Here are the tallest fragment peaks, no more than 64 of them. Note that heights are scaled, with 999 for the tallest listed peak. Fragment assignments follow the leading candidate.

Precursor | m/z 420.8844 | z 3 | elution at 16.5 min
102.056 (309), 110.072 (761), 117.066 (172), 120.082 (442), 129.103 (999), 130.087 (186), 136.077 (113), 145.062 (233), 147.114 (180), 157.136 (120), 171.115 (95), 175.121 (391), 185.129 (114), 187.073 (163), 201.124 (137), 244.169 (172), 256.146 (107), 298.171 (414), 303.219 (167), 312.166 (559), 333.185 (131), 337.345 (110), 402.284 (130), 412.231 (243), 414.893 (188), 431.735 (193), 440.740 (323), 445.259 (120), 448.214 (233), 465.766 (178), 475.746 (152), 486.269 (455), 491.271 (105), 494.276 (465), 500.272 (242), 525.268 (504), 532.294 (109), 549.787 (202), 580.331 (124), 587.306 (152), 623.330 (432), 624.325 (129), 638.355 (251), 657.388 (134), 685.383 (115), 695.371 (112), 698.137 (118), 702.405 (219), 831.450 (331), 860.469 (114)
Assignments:
ion	m/z
immonium E	102.056
a2	117.066
b2	145.062
y1	175.121
y2	303.219
y3	402.284
y7++	465.766
y8++	494.276
y9-H2O++	549.787
y10++	587.306
y5-NH3	685.383
y5	702.405
y6	831.450
Suggested sequence: SGEGVENWVKR (99%)
PTMs: none; Error: +4.4 ppm; Protein's organism: Acididesulfobacillus acetoxydans; Precursor neutral mass: 1259.631 Da
Further peaks fit a co-eluting peptide: DRTLHLSGFSK, charge 3, m/z 420.90; its peaks: y1 147.114, b4 486.269, y5 525.268, b5 623.330, y6 638.355

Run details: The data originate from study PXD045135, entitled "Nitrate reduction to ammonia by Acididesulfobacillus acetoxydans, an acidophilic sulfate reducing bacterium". Sample origin: Acididesulfobacillus acetoxydans. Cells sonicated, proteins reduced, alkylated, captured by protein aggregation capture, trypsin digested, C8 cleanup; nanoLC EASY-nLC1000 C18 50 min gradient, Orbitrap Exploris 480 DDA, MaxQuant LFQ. The sample: strain: DSM 29876; material: cells; medium: anoxic basal medium with glycerol and yeast extract; time: mid-exponential phase; treatment: sulfate as electron acceptor (20 mM sulfate). Peptides were produced with trypsin as the protease. Tandem mass spectra were obtained on Orbitrap Exploris 480 by means of HCD fragmentation.